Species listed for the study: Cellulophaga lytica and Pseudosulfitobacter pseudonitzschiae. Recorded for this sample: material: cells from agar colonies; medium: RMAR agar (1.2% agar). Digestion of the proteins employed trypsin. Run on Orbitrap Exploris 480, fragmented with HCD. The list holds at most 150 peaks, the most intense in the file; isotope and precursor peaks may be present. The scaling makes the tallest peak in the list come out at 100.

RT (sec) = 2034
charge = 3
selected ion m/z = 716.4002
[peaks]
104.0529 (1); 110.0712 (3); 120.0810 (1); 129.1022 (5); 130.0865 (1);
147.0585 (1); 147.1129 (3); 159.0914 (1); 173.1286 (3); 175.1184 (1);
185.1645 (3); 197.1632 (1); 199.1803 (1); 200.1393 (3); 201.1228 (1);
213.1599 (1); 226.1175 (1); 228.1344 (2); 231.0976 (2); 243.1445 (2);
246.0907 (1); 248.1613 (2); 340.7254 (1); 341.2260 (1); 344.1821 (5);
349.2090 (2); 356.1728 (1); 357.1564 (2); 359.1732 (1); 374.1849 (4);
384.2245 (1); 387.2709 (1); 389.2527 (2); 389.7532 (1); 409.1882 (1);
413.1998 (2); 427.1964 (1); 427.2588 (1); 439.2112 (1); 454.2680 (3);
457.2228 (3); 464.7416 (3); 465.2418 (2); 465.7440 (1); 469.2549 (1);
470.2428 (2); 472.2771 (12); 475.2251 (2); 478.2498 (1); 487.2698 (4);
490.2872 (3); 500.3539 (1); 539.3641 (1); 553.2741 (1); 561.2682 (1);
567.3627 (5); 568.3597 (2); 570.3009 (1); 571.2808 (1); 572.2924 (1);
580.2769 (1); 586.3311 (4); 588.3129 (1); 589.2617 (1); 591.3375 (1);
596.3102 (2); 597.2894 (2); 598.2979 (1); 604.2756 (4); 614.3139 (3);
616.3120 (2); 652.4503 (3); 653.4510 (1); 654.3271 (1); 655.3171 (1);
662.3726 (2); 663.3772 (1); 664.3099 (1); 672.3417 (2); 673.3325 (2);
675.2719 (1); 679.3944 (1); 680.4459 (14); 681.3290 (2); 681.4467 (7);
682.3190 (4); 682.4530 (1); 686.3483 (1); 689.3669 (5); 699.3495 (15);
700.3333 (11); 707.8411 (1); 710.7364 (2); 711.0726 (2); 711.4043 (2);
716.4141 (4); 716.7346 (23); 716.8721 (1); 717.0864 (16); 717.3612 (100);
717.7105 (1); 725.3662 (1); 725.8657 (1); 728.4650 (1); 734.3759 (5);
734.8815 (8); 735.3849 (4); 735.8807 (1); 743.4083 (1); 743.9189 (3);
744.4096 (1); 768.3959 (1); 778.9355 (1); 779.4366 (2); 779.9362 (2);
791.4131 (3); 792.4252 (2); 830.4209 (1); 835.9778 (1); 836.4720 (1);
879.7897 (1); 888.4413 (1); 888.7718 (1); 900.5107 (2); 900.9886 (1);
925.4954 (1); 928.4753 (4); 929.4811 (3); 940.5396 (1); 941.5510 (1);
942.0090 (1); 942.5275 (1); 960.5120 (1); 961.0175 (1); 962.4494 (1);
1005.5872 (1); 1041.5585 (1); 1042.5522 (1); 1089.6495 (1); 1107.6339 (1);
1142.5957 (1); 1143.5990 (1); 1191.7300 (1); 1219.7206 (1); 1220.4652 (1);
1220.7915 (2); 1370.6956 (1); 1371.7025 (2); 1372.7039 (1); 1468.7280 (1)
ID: RLPSILPPMTLHEALETTK, probability 0.99
Theoretical neutral mass: 2146.1820 Da | Precursor error: -1.5 ppm | Cleavages seen: 13 of 18 | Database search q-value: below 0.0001 | Observed mass: 2146.179 Da
Labelled peaks: 104.0529 imm M, 110.0712 imm H, 129.1022 y1-H2O, 130.0865 y1-NH3, 147.1129 y1, 175.1184 b3-H2O++, 248.1613 y2, 340.7254 b6++, 344.1821 int LET, 349.2090 y3, 389.2527 b7++, 389.7532 b7++ isotope, 464.7416 y8++, 465.2418 y8++ isotope, 465.7440 y8++ 2nd isotope, 478.2498 y4, 539.3641 a5, 567.3627 b5, 591.3375 y5, 652.4503 a6, 653.4510 a6 isotope, 662.3726 y6, 663.3772 y6 isotope, 680.4459 b6, 681.4467 b6 isotope, 682.4530 b6 2nd isotope, 710.7364 precursor-NH3+++, 711.0726 precursor-NH3+++ isotope, 711.4043 precursor-NH3+++ 2nd isotope, 725.3662 y13-H2O++, 725.8657 y13-NH3++, 734.3759 y13++, 734.8815 y13++ isotope, 735.3849 y13++ 2nd isotope, 735.8807 y13++ 3rd isotope, 743.4083 b13++, 778.9355 b14++, 779.4366 b14++ isotope, 779.9362 b14++ 2nd isotope, 791.4131 y7, 928.4753 y8, 929.4811 y8 isotope, 942.0090 b17-NH3++, 1005.5872 b9, 1041.5585 y9, 1142.5957 y10, 1143.5990 y10 isotope, 1191.7300 a11, 1219.7206 b11, 1370.6956 y12